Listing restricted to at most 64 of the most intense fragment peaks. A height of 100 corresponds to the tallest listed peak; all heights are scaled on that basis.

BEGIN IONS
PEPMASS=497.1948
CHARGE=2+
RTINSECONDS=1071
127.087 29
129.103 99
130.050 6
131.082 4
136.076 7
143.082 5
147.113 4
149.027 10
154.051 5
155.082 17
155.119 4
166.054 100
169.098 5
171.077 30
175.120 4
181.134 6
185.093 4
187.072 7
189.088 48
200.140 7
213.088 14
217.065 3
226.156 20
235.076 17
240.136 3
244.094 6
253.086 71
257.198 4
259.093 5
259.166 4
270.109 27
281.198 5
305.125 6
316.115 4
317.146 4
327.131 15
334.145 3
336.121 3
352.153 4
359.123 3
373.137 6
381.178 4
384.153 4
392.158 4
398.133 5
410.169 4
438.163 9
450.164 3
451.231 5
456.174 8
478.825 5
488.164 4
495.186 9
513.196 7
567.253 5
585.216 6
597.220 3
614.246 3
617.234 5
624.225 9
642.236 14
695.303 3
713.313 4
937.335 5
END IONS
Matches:
1) GPDGGEEVSM(ox): 0.99
PTMs: oxidation on M10
Molecular formula: C38H60N10O19S
Matched intensity: 58%
Cleavages seen: 8 of 9
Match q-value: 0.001
Protein match: Kinesin light chain 1 (KLC1, Q07866)
Protein positions: 535-544
Taxon: Homo sapiens
Order taken from the database: G1-P2
Peak identities:
127.087 → a2
155.082 → b2
166.054 → y1
185.093 → internal-PD-CO
187.072 → internal-GE
189.088 → y2-CH4SO
213.088 → internal-PD
235.076 → y2-H2O
244.094 → internal-GGE
253.086 → y2
259.093 → internal-EE
270.109 → b3
316.115 → internal-GEE
327.131 → b4
334.145 → y3-H2O
352.153 → y3
359.123 → internal-DGGE
373.137 → internal-GGEE
384.153 → b5
456.174 → internal-PDGGE
495.186 → b6-H2O
513.196 → b6
585.216 → internal-PDGGEE
614.246 → a7
624.225 → b7-H2O
642.236 → b7

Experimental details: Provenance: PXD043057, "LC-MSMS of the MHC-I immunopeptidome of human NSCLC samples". Biological source: Homo sapiens. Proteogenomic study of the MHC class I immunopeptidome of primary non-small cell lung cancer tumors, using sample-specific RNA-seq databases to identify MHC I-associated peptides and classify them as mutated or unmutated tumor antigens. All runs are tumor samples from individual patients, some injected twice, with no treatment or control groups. No protease was used to prepare these peptides. MS instrument: orbitrap.